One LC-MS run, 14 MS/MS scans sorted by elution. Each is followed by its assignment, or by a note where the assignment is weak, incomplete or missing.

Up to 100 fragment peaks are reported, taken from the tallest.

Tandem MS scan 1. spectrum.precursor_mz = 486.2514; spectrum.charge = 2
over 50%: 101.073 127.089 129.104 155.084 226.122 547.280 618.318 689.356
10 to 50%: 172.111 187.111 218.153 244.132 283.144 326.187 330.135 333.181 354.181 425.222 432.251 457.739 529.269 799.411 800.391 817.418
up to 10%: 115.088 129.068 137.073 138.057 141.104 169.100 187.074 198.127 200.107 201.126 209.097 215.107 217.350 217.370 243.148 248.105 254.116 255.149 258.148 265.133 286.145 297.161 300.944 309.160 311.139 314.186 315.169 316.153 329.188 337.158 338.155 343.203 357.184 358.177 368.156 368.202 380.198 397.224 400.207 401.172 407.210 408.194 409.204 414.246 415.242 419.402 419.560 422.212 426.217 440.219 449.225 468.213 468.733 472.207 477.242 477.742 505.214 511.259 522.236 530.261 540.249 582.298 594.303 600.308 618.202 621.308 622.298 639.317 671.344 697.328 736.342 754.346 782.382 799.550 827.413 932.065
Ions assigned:
218.153,y2 +KA
333.181,y3 +D
432.251,y4 +V
547.280,y5 +N[Deamidated]
618.318,y6 +A
689.356,y7 +A
817.418,y8 +Q
457.739,y9(2+) +P
155.084,b2 +GP
283.144,b3 +Q
354.181,b4 +A
425.222,b5 +A
540.249,b6 +N[Deamidated]
639.317,b7 +V
754.346,b8 +D
201.126,y2-NH3
315.169,y3-H2O
316.153,y3-NH3
529.269,y5-H2O
600.308,y6-H2O
671.344,y7-H2O
799.411,y8-H2O
800.391,y8-NH3
400.207,y8-H2O(2+)
449.225,y9-NH3(2+)
137.073,b2-H2O
265.133,b3-H2O
337.158,b4-NH3
407.210,b5-H2O
408.194,b5-NH3
522.236,b6-H2O
621.308,b7-H2O
736.342,b8-H2O
127.089,a2
255.149,a3
326.187,a4
397.224,a5
477.242,prec-H2O(2+)
172.111,internal-QA-CO
187.074,internal-AN[Deamidated]
187.111,internal-N[Deamidated]V-CO
198.127,internal-PQ-CO
200.107,internal-QA
215.107,internal-N[Deamidated]V
226.122,internal-PQ
244.132,internal-DK
286.145,internal-AN[Deamidated]V
297.161,internal-PQA
330.135,internal-N[Deamidated]VD
343.203,internal-VDK
357.184,internal-AAN[Deamidated]V
401.172,internal-AN[Deamidated]VD
582.298,internal-PQAAN[Deamidated]V
101.073,immonium Q
477.742,prec-H2O(2+) isotope
Top hit: GPQAAN[Deamidated]VDKA
Est. probability: 99%
Mods: deamidation on N6; Monoisotopic mass: 970.4720 Da; Bond coverage: 8 of 9; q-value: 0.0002

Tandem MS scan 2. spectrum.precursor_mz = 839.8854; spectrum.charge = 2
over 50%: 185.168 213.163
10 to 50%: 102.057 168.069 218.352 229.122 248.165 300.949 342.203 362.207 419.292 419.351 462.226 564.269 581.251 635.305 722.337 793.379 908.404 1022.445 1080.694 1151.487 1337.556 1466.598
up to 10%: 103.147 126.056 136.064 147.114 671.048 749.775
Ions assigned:
147.114,y1 +K
248.165,y2 +T
362.207,y3 +N
564.269,y5 +SD
635.305,y6 +A
722.337,y7 +S
793.379,y8 +A
908.404,y9 +D
1022.445,y10 +N
1151.487,y11 +E
1337.556,y13 +GE
1466.598,y14 +E
213.163,b2 +IV
342.203,b3 +E
185.168,a2
229.122,internal-VE
102.057,immonium E
Top hit: IVEGEENDASASDNTK
Est. probability: 99%
Mods: none; Monoisotopic mass: 1677.7330 Da; Bond coverage: 12 of 15; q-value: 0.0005

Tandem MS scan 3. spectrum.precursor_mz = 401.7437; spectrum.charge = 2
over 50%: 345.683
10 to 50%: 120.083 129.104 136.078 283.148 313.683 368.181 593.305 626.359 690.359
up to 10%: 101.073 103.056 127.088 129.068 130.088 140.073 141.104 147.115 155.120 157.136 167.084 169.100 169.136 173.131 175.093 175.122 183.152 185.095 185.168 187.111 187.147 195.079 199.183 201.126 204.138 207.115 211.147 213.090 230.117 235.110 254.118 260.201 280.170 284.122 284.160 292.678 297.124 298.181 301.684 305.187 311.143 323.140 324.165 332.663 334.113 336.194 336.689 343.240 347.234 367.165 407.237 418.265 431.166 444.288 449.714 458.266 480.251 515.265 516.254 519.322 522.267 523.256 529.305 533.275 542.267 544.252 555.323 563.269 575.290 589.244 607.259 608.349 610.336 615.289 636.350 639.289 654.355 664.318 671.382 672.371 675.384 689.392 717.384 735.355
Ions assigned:
147.115,y1 +K
204.138,y2 +G
305.187,y3 +T
519.322,y5 +TI
301.684,y6(2+) +T[Dehydrated]
689.392,y7 +S
201.126,b2 +IS
129.104,y1-H2O
130.088,y1-NH3
187.111,y2-NH3
292.678,y6-H2O(2+)
671.382,y7-H2O
672.371,y7-NH3
336.194,y7-H2O(2+)
336.689,y7-NH3(2+)
173.131,a2
Top hit: IST[Dehydrated]TITGK
Est. probability: 40%

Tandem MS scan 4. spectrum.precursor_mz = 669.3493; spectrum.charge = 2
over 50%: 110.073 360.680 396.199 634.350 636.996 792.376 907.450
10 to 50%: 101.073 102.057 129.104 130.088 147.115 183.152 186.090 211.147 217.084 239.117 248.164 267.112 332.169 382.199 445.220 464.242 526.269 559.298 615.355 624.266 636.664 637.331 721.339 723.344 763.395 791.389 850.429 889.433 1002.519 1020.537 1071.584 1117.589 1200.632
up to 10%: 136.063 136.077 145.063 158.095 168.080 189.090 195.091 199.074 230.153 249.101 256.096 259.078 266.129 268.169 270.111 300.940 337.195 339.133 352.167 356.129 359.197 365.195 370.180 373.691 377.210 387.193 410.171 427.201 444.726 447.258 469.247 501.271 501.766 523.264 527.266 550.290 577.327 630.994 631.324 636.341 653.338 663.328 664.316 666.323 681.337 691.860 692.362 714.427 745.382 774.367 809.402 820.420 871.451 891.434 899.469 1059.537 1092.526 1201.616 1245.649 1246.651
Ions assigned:
147.115,y1 +K
447.258,y4 +SNV
615.355,y6 +PA
714.427,y7 +V
1071.584,y10 +S[Formyl]LE
1200.632,y11 +E
267.112,b2 +HE
624.266,b5 +S[Formyl]LE
723.344,b6 +V
891.434,b8 +PA
1092.526,b10 +SN
129.104,y1-H2O
130.088,y1-NH3
501.271,y5-NH3
249.101,b2-H2O
239.117,a2
102.057,immonium E
110.073,immonium H
Top hit: HES[Formyl]LEVPASNVK
Est. probability: 85%
Mods: formylation on S3; Monoisotopic mass: 1336.6623 Da; Bond coverage: 7 of 11; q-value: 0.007

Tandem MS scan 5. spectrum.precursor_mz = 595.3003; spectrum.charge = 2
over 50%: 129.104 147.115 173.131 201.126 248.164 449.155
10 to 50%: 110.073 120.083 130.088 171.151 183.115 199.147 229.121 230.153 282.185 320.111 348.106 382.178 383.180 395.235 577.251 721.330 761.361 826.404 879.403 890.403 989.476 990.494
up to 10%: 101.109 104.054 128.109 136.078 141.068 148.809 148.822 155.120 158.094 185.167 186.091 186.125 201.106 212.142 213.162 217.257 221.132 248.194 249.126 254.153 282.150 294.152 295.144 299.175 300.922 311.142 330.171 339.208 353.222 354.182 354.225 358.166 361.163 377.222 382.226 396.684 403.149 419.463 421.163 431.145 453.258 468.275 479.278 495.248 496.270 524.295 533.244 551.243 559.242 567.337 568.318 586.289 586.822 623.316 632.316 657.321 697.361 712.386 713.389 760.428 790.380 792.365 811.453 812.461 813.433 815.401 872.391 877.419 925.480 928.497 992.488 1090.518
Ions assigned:
147.115,y1 +K
294.152,y2 +M[Oxidation]
533.244,y5 +N[Ammonia-loss]AA
632.316,y6 +V
761.361,y7 +E
890.403,y8 +E
989.476,y9 +V
1090.518,y10 +T
201.126,b2 +VT
129.104,y1-H2O
130.088,y1-NH3
230.153,y2-CH4SO
568.318,y6-CH4SO
697.361,y7-CH4SO
826.404,y8-CH4SO
872.391,y8-H2O
925.480,y9-CH4SO
183.115,b2-H2O
282.185,b3-H2O
173.131,a2
586.289,prec-H2O(2+)
330.171,internal-TVE
358.166,internal-VEE
101.109,immonium K
104.054,immonium M
Top hit: VTVEEVN[Ammonia-loss]AAM[Oxidation]K
Est. probability: 70%

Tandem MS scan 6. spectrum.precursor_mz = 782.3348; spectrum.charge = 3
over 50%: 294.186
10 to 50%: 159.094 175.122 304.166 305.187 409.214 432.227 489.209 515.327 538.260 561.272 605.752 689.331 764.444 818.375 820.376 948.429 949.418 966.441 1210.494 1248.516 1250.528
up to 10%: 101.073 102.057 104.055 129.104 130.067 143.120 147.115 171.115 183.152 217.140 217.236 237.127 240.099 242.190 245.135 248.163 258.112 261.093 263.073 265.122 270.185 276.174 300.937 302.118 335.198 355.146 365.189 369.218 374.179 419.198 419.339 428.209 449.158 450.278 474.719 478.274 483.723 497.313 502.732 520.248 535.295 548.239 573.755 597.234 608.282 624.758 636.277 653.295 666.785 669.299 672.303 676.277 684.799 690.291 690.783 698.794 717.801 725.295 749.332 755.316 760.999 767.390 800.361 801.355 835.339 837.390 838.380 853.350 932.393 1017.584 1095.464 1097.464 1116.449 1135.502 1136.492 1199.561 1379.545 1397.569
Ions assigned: none made
Top hit: no reliable match

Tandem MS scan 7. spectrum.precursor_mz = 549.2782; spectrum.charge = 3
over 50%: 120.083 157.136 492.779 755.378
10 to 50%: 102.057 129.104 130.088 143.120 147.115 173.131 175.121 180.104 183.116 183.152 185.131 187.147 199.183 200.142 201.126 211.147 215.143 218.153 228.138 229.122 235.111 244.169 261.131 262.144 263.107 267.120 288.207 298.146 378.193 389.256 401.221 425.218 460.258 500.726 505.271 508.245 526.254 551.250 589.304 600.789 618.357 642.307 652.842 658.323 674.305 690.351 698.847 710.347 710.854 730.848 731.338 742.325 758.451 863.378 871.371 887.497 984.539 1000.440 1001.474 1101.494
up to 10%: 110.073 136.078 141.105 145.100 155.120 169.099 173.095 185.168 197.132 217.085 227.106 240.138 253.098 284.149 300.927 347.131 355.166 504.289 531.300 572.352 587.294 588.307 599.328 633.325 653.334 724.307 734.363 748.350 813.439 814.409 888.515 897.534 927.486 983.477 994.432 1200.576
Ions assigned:
175.121,y1 +R
389.256,y3 +LT
504.289,y4 +D
633.325,y5 +E
748.350,y6 +D
863.378,y7 +D
1000.440,y8 +H
500.726,y8(2+)
1101.494,y9 +T
551.250,y9(2+)
1200.576,y10 +V
600.789,y10(2+)
674.305,y11(2+) +M[Oxidation]
730.848,y12(2+) +L
185.131,b2 +AI
731.338,y6-NH3
642.307,y11-CH4SO(2+)
698.847,y12-CH4SO(2+)
157.136,a2
102.057,immonium E
110.073,immonium H
Top hit: AILM[Oxidation]VTHDDEDLTR via the M+1 peak
Est. probability: 99%
Mods: oxidation on M4; Monoisotopic mass: 1643.7825 Da; Bond coverage: 11 of 13; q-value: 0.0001

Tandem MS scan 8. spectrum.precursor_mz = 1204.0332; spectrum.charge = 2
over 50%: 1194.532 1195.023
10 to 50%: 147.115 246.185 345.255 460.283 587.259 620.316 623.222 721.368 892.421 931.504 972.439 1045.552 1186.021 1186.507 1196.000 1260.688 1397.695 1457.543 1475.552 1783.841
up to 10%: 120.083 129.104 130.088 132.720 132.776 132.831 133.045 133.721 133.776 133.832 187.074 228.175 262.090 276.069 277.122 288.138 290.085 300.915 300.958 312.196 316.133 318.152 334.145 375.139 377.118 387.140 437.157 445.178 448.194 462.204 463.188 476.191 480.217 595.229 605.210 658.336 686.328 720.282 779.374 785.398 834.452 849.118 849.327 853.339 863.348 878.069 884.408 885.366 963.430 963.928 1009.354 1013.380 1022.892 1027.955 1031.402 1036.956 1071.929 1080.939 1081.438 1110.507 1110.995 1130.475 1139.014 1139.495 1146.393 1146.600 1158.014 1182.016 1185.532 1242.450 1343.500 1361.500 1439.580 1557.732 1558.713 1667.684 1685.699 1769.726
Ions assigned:
147.115,y1 +K
246.185,y2 +V
345.255,y3 +V
460.283,y4 +D
620.316,y5 +C[Carbamidomethyl]
721.368,y6 +T
834.452,y7 +L
931.504,y8 +P
1045.552,y9 +N
1146.600,y10 +T
1397.695,y12 +HN
1557.732,y13 +C[Carbamidomethyl]
779.374,y13(2+)
1783.841,y15 +PE
892.421,y15(2+)
972.439,y16(2+) +C[Carbamidomethyl]
1036.956,y17(2+) +E
1139.014,y19(2+) +GF
187.074,b2 +EG
334.145,b3 +F
463.188,b4 +E
623.222,b5 +C[Carbamidomethyl]
720.282,b6 +P
849.327,b7 +E
1009.354,b8 +C[Carbamidomethyl]
1361.500,b11 +HNT
1475.552,b12 +N
1685.699,b14 +PL
1031.402,b17(2+) +TC[Carbamidomethyl]D
1080.939,b18(2+) +V
1130.475,b19(2+) +V
129.104,y1-H2O
130.088,y1-NH3
228.175,y2-H2O
963.430,y16-H2O(2+)
963.928,y16-NH3(2+)
1027.955,y17-H2O(2+)
316.133,b3-H2O
445.178,b4-H2O
605.210,b5-H2O
1242.450,b10-H2O
1343.500,b11-H2O
1457.543,b12-H2O
1667.684,b14-H2O
1769.726,b15-NH3
885.366,b15-NH3(2+)
1022.892,b17-NH3(2+)
1071.929,b18-H2O(2+)
595.229,a5
1194.532,prec-H2O(2+)
1195.023,prec-NH3(2+)
262.090,internal-TC[Carbamidomethyl]
276.069,internal-C[Carbamidomethyl]D
277.122,internal-FE
290.085,internal-EC[Carbamidomethyl]
312.196,internal-PLT
375.139,internal-C[Carbamidomethyl]DV
377.118,internal-TC[Carbamidomethyl]D
387.140,internal-EC[Carbamidomethyl]P
437.157,internal-FEC[Carbamidomethyl]
476.191,internal-TC[Carbamidomethyl]DV
587.259,internal-PLTC[Carbamidomethyl]D
686.328,internal-PLTC[Carbamidomethyl]DV
120.083,immonium F
133.045,immonium C(cam)
1081.438,b18(2+) isotope
Top hit: EGFEC[Carbamidomethyl]PEC[Carbamidomethyl]HNTNPLTC[Carbamidomethyl]DVVK via the M+1 peak
Est. probability: 99%
Mods: carbamidomethylation on C5, carbamidomethylation on C8 and carbamidomethylation on C16; Monoisotopic mass: 2405.0086 Da; Bond coverage: 18 of 19; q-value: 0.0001

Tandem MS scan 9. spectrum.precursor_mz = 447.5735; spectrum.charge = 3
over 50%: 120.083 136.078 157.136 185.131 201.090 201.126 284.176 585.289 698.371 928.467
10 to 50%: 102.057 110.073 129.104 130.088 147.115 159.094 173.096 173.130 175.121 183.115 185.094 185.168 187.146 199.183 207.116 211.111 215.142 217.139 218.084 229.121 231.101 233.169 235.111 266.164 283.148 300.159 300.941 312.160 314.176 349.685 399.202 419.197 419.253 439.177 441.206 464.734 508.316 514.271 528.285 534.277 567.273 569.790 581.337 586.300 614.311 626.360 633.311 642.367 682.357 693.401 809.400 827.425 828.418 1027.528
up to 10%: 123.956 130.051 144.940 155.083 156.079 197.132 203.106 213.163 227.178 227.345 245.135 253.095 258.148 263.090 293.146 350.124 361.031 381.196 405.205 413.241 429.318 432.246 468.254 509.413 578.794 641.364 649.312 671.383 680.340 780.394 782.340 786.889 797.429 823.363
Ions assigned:
147.115,y1 +K
284.176,y2 +H
399.202,y3 +D
585.289,y4 +W
293.146,y4(2+)
698.371,y5 +L
349.685,y5(2+)
827.425,y6 +E
928.467,y7 +T
464.734,y7(2+)
1027.528,y8 +V
514.271,y8(2+)
578.794,y9(2+) +E
614.311,y10(2+) +A
185.131,b2 +LA
314.176,b3 +E
413.241,b4 +V
129.104,y1-H2O
130.088,y1-NH3
266.164,y2-H2O
381.196,y3-H2O
567.273,y4-H2O
809.400,y6-H2O
405.205,y6-H2O(2+)
569.790,y9-H2O(2+)
157.136,a2
300.159,internal-AEV
439.177,internal-WDH
102.057,immonium E
110.073,immonium H
159.094,immonium W
Top hit: LAEVTELWDHK
Est. probability: 99%
Mods: none; Monoisotopic mass: 1339.6772 Da; Bond coverage: 10 of 10; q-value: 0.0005

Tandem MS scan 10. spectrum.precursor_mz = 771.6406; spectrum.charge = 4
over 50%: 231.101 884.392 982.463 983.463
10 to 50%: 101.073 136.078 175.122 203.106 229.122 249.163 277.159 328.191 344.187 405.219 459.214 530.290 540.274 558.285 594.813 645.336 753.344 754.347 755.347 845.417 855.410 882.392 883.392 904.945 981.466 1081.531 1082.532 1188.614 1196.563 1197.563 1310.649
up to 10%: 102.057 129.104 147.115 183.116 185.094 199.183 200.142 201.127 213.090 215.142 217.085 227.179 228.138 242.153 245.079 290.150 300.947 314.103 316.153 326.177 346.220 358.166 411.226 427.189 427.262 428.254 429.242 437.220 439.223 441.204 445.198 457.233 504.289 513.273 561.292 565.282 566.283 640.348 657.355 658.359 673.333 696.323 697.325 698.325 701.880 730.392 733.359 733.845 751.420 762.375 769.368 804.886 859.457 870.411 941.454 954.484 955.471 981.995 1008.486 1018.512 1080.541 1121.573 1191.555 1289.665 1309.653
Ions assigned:
147.115,y1 +K
1188.614,y10
594.813,y10(2+)
1289.665,y11 +T
645.336,y11(2+)
701.880,y12(2+) +L
751.420,y13(2+) +V
859.457,y15(2+) +SE
227.179,b2 +IL
427.262,b4 +EA
730.392,b7 +M[Oxidation]GV
845.417,b8 +D
1008.486,b9 +Y
1121.573,b10 +I
129.104,y1-H2O
199.183,a2
102.057,immonium E
136.078,immonium Y
Top hit: ILEAM[Oxidation]GVDYIDESEVLTPADEEHHLLK via the M+1 peak
Est. probability: 90%
Mods: oxidation on M5; Monoisotopic mass: 3081.4852 Da; Bond coverage: 12 of 26; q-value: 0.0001

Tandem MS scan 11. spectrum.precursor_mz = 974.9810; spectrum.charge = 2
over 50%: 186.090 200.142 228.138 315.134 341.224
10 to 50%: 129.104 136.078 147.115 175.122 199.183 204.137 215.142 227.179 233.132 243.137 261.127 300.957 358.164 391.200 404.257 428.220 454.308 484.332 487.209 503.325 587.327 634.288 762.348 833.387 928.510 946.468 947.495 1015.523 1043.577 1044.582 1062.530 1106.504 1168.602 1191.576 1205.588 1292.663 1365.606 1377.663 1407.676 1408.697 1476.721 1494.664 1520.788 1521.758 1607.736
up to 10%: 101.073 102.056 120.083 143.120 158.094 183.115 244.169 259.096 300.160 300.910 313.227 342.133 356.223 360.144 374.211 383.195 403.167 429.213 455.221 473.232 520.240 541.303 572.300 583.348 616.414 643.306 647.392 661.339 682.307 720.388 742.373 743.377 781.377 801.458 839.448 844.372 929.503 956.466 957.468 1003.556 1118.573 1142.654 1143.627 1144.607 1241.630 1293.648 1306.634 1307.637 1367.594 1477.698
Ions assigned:
175.122,y1 +R
391.200,y3 +SE
520.240,y4 +E
634.288,y5 +N
762.348,y6 +Q
833.387,y7 +A
946.468,y8 +L
1106.504,y9 +C[Carbamidomethyl]
1205.588,y10 +V
1365.606,y11 +C[Carbamidomethyl]
1494.664,y12 +E
1607.736,y13 +L
228.138,b2 +NI
341.224,b3 +I
454.308,b4 +L
583.348,b5 +E
743.377,b6 +C[Carbamidomethyl]
158.094,y1-NH3
1168.602,b10-H2O
200.142,a2
313.227,a3
356.223,internal-ILE
403.167,internal-LEC[Carbamidomethyl]
101.073,immonium Q
102.056,immonium E
Top hit: NIILEC[Carbamidomethyl]VC[Carbamidomethyl]LAQNESER via the M+1 peak
Est. probability: 99%
Mods: carbamidomethylation on C6 and carbamidomethylation on C8; Monoisotopic mass: 1946.9190 Da; Bond coverage: 13 of 15; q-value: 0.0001

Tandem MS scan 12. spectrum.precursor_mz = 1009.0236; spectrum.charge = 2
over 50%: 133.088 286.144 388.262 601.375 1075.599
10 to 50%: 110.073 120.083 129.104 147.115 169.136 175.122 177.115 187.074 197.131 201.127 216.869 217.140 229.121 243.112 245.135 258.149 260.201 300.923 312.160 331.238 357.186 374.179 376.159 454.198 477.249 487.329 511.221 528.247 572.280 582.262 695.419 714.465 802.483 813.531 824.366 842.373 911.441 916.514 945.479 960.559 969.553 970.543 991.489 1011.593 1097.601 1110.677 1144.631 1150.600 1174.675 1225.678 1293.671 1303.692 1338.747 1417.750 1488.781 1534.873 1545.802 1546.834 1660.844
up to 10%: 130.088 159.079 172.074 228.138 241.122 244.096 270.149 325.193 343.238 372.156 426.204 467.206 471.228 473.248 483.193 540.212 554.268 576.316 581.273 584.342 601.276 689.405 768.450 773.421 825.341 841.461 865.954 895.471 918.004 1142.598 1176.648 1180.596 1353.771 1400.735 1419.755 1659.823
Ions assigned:
147.115,y1 +K
260.201,y2 +L
331.238,y3 +A
388.262,y4 +G
487.329,y5 +V
601.375,y6 +N
714.465,y7 +I
813.531,y8 +V
960.559,y9 +M[Oxidation]
1075.599,y10 +D
1174.675,y11 +V
1303.692,y12 +E
1417.750,y13 +N
1488.781,y14 +A
1545.802,y15 +G
773.421,y15(2+)
865.954,y17(2+) +AN
187.074,b2 +DA
286.144,b3 +V
357.186,b4 +A
471.228,b5 +N
528.247,b6 +G
842.373,b9 +ANE
129.104,y1-H2O
130.088,y1-NH3
584.342,y6-NH3
1011.593,y10-CH4SO
1400.735,y13-NH3
454.198,b5-NH3
511.221,b6-NH3
581.273,b7-H2O
582.262,b7-NH3
824.366,b9-H2O
825.341,b9-NH3
159.079,a2
258.149,a3
172.074,internal-NG
201.127,internal-EV-CO
228.138,internal-IN
229.121,internal-EV
243.112,internal-ANG
244.096,internal-NE
372.156,internal-GANE
Top hit: DAVANGANEVDM[Oxidation]VINVGALK via the M+1 peak
Est. probability: 99%
Mods: oxidation on M12; Monoisotopic mass: 2014.9994 Da; Bond coverage: 18 of 19; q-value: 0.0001

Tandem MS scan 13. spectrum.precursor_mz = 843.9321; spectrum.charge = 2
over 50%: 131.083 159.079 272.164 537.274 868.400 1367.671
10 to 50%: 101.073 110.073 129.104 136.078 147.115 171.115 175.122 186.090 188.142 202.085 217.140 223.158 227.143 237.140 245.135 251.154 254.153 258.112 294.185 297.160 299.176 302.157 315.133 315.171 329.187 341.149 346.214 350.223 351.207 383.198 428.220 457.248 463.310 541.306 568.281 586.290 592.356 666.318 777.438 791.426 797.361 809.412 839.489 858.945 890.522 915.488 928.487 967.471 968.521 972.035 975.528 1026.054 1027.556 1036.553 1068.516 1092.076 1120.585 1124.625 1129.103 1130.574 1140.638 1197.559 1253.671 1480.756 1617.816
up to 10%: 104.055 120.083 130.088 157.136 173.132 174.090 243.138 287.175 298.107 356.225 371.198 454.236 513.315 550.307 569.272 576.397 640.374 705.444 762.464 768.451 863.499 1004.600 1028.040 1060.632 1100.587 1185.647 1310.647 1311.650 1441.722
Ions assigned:
175.122,y1 +R
768.451,y6
839.489,y7 +A
1124.625,y10 +GVE
1253.671,y11 +E
1441.722,y13 +GM
245.135,b2 +ML
302.157,b3 +G
217.140,a2
104.055,immonium M
120.083,immonium F
Top hit: MLGMEGVEASFVLFR via the M+1 peak
Est. probability: 85%
Mods: none; Monoisotopic mass: 1684.8317 Da; Bond coverage: 7 of 14; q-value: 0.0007

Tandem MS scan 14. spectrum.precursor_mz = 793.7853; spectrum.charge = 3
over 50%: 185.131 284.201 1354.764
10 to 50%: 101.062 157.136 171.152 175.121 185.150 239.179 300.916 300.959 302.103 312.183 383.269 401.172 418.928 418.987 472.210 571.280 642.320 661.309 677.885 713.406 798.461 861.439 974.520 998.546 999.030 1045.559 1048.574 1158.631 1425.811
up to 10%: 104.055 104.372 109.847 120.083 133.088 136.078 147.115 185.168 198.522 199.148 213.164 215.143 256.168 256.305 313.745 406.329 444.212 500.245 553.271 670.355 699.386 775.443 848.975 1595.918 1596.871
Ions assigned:
175.121,y1 +R
312.183,y2 +H
661.309,y5 +SFD
861.439,y7 +SL
974.520,y8 +L
1045.559,y9 +A
1158.631,y10 +I
1354.764,y12 +PV
677.885,y12(2+)
1425.811,y13 +A
713.406,y13(2+)
1595.918,y15 +AV
798.461,y15(2+)
998.546,y19(2+)
185.131,b2 +AI
284.201,b3 +V
383.269,b4 +V
157.136,a2
171.152,internal-VV-CO
185.168,internal-IV-CO
199.148,internal-VV
213.164,internal-IV
302.103,internal-N[Deamidated]GE
401.172,internal-VN[Deamidated]GE
120.083,immonium F
Top hit: AIVVN[Deamidated]GEVAVAPVIALSLSFDHR via the M+1 peak
Est. probability: 90%
Mods: deamidation on N5; Monoisotopic mass: 2377.3005 Da; Bond coverage: 13 of 22

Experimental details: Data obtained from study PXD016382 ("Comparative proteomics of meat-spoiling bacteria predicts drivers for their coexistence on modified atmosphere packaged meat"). The sample: material: bacterial cells; medium: meat simulation medium; time: exponential growth phase. Protease used: trypsin. Acquisition: HCD on Q Exactive HF-X.